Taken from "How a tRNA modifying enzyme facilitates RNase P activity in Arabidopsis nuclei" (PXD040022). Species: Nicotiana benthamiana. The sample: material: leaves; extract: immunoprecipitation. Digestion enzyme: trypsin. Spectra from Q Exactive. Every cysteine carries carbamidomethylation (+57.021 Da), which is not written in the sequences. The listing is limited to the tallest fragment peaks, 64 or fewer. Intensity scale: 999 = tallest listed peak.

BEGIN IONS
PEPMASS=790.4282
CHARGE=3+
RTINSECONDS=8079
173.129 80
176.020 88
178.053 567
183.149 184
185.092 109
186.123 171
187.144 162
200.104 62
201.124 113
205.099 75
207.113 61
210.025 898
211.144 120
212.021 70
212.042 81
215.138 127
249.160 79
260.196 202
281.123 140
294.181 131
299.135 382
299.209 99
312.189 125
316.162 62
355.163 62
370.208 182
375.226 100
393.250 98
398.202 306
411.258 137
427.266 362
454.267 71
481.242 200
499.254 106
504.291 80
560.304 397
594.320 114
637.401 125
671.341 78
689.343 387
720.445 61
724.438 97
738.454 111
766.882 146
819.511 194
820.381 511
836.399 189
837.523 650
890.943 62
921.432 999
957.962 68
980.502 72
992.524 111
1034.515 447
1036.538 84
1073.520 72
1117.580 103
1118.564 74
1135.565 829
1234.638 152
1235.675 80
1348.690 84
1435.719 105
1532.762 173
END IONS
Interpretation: IGKQPITVPSNVTLTMEGQDLK
Probability: 99%
Mods: none; Elemental formula: C103H177N27O34S; Precursor neutral mass: 2368.263 Da
Labelled peaks: 173.129 [internal TV-CO]; 183.149 [internal PI-CO]; 185.092 [internal PS]; 186.123 [internal GK]; 187.144 [internal IT-CO]; 201.124 [internal TV]; 211.144 [internal PI]; 215.138 [internal IT]; 260.196 [y2]; 281.123 [internal PSN-H2O]; 294.181 [internal PIT-H2O]; 299.135 [internal PSN]; 299.209 [b3]; 312.189 [internal PIT]; 375.226 [y3]; 398.202 [internal VPSN]; 411.258 [internal PITV]; 427.266 [b4]; 499.254 [internal PSNVT]; 560.304 [y5]; 637.401 [b6]; 671.341 [y6-H2O]; 689.343 [y6]; 720.445 [b7-H2O]; 738.454 [b7]; 766.882 [y14++]; 819.511 [b8-H2O]; 820.381 [y7]; 837.523 [b8]; 921.432 [y8]; 1034.515 [y9]; 1135.565 [y10]; 1234.638 [y11]; 1348.690 [y12]; 1435.719 [y13]; 1532.762 [y14]